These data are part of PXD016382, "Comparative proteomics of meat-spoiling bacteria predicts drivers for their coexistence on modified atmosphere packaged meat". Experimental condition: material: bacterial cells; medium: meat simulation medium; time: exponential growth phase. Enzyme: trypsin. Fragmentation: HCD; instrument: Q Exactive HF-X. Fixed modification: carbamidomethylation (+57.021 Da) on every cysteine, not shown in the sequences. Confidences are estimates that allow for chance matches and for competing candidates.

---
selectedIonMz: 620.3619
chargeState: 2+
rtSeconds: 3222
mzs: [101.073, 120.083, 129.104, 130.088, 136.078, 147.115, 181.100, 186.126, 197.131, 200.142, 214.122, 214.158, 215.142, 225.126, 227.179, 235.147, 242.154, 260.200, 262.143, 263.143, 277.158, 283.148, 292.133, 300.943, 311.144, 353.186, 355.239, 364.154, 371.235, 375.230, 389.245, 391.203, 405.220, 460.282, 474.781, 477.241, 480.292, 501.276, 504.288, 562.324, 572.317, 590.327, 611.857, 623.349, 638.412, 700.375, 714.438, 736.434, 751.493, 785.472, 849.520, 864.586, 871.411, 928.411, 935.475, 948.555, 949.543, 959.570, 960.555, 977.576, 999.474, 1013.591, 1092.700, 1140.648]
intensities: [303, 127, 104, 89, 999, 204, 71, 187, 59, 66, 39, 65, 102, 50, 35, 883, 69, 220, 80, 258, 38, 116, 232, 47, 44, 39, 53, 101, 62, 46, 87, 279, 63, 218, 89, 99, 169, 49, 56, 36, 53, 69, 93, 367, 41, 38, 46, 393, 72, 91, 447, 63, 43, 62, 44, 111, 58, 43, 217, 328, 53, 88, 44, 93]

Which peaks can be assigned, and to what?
[(101.073, "immonium Q"), (129.104, "y1-18"), (130.088, "y1-17"), (136.078, "immonium Y"), (147.115, "y1"), (214.158, "internal-QL-28"), (227.179, "internal-LL"), (235.147, "a2"), (242.154, "internal-QL"), (260.200, "y2"), (263.143, "b2"), (277.158, "internal-LY"), (292.133, "internal-YQ"), (355.239, "internal-QLL"), (364.154, "internal-YAE"), (371.235, "y3-18"), (389.245, "y3"), (391.203, "b3"), (405.220, "internal-YQL"), (460.282, "y4"), (477.241, "internal-LYAE"), (480.292, "y8-18(2+)"), (504.288, "b4"), (623.349, "y5"), (736.434, "y6"), (849.520, "y7"), (959.570, "y8-18"), (960.555, "y8-17"), (977.576, "y8"), (1140.648, "y9")]

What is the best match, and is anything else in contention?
{"VYQLLYAELK": "99%"}
Likely also present: RLPSALLLLDK, 2+, precursor 619.90. Ions: y2 262.143, y3 375.230, b6 638.412, b7 751.493, b10 1092.700